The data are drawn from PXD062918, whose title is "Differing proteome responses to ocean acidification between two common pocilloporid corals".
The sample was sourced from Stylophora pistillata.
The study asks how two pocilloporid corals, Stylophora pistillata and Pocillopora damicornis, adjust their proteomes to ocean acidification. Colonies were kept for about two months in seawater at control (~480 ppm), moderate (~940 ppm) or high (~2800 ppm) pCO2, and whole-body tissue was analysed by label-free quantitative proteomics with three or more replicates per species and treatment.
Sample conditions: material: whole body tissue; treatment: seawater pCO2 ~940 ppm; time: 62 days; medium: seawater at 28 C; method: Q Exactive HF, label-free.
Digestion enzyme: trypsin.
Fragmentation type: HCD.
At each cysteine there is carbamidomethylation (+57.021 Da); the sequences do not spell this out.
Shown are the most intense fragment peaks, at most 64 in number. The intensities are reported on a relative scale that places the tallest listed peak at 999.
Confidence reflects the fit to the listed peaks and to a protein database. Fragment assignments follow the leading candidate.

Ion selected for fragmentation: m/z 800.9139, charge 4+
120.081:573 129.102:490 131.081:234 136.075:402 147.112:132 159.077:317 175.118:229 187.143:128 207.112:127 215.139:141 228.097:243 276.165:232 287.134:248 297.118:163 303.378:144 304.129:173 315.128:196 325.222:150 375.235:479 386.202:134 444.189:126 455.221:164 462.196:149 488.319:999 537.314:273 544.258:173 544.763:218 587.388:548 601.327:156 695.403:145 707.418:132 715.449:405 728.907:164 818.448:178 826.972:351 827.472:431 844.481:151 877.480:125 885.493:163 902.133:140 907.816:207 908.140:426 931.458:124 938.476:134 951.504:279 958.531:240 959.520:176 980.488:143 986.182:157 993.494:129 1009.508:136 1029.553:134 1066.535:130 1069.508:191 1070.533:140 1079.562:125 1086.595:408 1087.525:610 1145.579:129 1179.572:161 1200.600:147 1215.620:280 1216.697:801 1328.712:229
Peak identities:
mz,ion
175.118,y1+ +R
276.165,y2+ +T
375.235,y3+ +V
488.319,y4+ +L
587.388,y5+ +V
715.449,y6+ +Q
844.481,y7+ +E
958.531,y8+ +N
1029.553,y9+ +A
1086.595,y10+ +G
1215.620,y11+ +E
1328.712,y12+ +L
728.907,y13++ +K
826.972,y15++ +PV
877.480,y16++ +T
1079.562,y19++ +EQF
907.816,y24+++
159.077,b2+ +AS
993.494,b18++
1009.508,b28+++
827.472,y7-NH3+
818.448,y15-NH3++
228.097,b3-H2O+
315.128,b4-H2O+
462.196,b5-H2O+
131.081,a2+
325.222,int(PVK)
386.202,int(KEQ)
120.081,imm(F)
136.075,imm(Y)
Top candidate: ASSSFSAYNKEQFTPVKLEGANEQVLVTR (99%)
Modified residues: none
Chemical formula: C141H222N38O47
Mass error: +3.6 ppm
Explained intensity: 54%
Bond coverage: 18 of 28
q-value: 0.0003
Taxon: Stylophora pistillata
Precursor neutral mass: 3199.626 Da
Residues the ladder does not order: A1-S2, S3-F5, S6-K10, E11-F13, P15-V16